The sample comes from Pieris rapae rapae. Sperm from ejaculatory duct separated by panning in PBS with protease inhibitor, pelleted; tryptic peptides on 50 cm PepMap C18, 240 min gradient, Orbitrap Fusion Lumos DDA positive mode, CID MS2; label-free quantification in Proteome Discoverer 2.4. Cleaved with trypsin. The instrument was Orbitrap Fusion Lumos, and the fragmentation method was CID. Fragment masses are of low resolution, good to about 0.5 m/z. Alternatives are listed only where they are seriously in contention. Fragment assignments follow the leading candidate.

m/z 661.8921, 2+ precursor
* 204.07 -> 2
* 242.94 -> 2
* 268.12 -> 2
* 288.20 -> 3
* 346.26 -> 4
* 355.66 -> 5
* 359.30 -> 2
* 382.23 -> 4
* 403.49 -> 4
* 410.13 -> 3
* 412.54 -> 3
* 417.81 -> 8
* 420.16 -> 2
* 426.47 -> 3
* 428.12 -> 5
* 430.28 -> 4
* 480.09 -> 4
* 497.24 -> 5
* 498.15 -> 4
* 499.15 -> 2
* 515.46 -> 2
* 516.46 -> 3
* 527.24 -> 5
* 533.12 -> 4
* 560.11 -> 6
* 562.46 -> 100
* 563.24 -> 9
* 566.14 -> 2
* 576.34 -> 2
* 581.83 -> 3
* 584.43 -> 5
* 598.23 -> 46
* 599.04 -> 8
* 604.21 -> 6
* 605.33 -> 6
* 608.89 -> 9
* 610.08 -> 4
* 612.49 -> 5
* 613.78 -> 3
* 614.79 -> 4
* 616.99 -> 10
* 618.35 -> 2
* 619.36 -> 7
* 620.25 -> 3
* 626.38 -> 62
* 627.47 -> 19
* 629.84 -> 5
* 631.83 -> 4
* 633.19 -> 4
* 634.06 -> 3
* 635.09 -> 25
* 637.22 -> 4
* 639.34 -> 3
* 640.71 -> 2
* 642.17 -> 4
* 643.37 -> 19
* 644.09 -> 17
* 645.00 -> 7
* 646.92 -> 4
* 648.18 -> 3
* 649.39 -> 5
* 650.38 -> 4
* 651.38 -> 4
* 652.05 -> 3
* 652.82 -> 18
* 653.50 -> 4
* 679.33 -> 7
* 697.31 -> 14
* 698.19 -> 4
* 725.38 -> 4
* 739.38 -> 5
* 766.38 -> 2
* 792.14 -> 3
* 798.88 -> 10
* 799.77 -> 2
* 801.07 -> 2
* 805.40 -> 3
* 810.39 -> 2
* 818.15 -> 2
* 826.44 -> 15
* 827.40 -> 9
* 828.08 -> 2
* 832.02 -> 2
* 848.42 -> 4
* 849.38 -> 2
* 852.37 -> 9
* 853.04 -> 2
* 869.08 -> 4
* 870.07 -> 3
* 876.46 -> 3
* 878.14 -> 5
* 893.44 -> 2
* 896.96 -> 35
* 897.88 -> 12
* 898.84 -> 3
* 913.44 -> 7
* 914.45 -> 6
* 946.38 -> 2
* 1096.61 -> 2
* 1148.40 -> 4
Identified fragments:
562.46  y11++
626.38  y6
598.23  y12++
627.47  y6 isotope
652.82  parent-H2O++
826.44  y8
697.31  b8
827.40  y8 isotope
913.44  y9
679.33  b8-H2O
497.24  b6
739.38  y7
698.19  b8 isotope
430.28  y4
382.23  a5
410.13  b5
288.20  y2
946.38  b11-H2O
359.30  y3
566.14  b7-H2O
893.44  b10
Sequence: AGAPISSIPVAAIR
Probability: 0.99
Close rivals: -
Calculated monoisotopic mass: 1321.7718 Da; Precursor mass error: -1.6 ppm; Backbone bonds with an ion: 9 of 13; Observed mass: 1321.770 Da